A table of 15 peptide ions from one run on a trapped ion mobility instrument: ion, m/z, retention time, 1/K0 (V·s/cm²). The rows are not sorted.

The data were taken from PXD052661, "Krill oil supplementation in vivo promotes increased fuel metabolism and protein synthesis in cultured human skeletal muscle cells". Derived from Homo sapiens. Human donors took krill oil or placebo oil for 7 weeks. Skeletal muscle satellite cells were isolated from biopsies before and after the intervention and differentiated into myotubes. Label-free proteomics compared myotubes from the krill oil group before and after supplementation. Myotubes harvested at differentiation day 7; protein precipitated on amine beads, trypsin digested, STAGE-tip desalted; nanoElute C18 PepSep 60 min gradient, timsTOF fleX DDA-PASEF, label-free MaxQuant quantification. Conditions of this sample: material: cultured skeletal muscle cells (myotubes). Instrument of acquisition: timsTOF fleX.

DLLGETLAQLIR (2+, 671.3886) RT 59.1 min; 1/K0 = 0.886
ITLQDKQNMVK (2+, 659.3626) RT 13.4 min; 1/K0 = 0.880
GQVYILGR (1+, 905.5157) RT 20.8 min; 1/K0 = 1.269
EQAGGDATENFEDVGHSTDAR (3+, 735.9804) RT 16.7 min; 1/K0 = 0.876
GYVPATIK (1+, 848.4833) RT 16.3 min; 1/K0 = 1.202
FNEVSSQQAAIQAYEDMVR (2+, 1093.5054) RT 39.2 min; 1/K0 = 1.104
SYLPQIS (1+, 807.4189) RT 29.8 min; 1/K0 = 1.171
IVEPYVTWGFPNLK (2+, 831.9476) RT 47.2 min; 1/K0 = 0.975
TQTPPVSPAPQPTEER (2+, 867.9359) RT 15.7 min; 1/K0 = 0.969
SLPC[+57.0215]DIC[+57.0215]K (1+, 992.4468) RT 14.9 min; 1/K0 = 1.265
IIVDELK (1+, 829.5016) RT 21.9 min; 1/K0 = 1.201
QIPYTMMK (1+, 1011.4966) RT 21.6 min; 1/K0 = 1.276
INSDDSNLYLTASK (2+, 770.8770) RT 21.0 min; 1/K0 = 0.908
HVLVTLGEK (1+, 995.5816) RT 14.9 min; 1/K0 = 1.273
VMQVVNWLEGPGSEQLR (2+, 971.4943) RT 43.1 min; 1/K0 = 1.019